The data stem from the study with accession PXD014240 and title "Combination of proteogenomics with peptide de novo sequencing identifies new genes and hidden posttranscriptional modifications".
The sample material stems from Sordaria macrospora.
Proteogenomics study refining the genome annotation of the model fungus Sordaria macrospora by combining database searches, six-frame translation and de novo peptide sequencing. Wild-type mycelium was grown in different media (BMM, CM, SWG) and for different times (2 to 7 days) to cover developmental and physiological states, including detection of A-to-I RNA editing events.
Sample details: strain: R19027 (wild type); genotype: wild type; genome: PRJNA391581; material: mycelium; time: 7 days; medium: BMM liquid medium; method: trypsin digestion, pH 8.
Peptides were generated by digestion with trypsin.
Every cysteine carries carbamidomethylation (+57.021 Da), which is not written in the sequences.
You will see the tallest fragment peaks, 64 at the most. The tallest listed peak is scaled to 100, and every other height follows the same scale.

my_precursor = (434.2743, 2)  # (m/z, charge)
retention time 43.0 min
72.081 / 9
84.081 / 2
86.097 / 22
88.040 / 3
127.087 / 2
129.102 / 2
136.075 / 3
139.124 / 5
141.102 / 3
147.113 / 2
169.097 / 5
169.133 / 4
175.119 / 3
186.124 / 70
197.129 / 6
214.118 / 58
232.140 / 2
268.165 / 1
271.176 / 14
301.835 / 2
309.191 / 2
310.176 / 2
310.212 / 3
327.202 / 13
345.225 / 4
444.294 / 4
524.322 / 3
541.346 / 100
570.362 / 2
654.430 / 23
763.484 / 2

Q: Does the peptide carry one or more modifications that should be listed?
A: No, there is none to report.

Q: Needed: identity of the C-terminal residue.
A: Arginine (R).

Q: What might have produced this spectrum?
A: NVIPVIGR
Probability correct: 0.99
Lower-ranked matches: -

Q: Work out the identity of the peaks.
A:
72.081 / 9 V immonium
84.081 / 2 unknown
86.097 / 22 L/I immonium
88.040 / 3 unknown
127.087 / 2 unknown
129.102 / 2 unknown
136.075 / 3 unknown
139.124 / 5 unknown
141.102 / 3 unknown
147.113 / 2 unknown
169.097 / 5 unknown
169.133 / 4 int. PV-CO
175.119 / 3 y1
186.124 / 70 a2
197.129 / 6 int. PV
214.118 / 58 b2
232.140 / 2 y2
268.165 / 1 unknown
271.176 / 14 y5 2+
301.835 / 2 unknown
309.191 / 2 b3-H2O
310.176 / 2 b3-NH3
310.212 / 3 int. VIP
327.202 / 13 b3
345.225 / 4 y3
444.294 / 4 y4
524.322 / 3 y5-NH3
541.346 / 100 y5
570.362 / 2 unknown
654.430 / 23 y6
763.484 / 2 unknown

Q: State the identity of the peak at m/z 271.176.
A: Ion y5 2+ is the peak at m/z 271.176: the last 5 residues (PVIGR), charge 2+.

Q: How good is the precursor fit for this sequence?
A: theoretical_mz=434.2742; error=+0.3 ppm.

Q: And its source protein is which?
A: Septin-type G domain-containing protein (SMACR_06002, A0A8S8ZEW2), residues 162 to 169.

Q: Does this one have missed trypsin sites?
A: There are none.